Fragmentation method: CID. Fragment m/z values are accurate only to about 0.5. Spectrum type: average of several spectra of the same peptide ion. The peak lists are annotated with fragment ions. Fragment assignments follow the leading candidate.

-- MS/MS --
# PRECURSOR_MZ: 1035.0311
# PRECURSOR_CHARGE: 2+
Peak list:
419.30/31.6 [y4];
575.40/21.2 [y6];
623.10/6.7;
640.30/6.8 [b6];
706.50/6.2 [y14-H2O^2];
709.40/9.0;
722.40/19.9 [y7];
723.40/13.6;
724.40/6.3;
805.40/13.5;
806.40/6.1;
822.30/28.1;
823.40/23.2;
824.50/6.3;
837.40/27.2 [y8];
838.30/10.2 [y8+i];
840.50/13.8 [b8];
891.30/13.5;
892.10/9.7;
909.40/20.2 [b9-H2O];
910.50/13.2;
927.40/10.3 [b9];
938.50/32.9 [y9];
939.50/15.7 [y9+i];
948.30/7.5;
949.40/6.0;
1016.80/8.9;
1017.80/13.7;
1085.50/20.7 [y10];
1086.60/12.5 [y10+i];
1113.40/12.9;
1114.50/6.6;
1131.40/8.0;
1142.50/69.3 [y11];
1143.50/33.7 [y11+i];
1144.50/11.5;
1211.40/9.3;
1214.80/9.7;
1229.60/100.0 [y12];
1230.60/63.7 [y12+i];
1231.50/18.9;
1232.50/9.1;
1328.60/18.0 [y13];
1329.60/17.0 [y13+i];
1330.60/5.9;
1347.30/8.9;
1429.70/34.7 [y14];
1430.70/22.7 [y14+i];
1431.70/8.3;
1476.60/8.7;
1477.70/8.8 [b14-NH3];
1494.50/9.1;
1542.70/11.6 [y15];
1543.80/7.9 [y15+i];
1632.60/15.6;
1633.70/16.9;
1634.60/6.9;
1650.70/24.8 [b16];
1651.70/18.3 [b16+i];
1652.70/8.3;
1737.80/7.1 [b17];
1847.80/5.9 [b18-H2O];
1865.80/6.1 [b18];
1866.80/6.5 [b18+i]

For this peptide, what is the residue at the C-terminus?
The residue is lysine (K).

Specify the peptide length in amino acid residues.
20 residues.

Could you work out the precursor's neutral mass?
2068.048 Da = 2 × (m/z − 1.00728).

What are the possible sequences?
VENALLTVSGFTDFGVSQGK (99%)

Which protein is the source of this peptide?
Probable fructoselysine utilization operon transcriptional repressor (frlR, P45544), residues 80 to 99.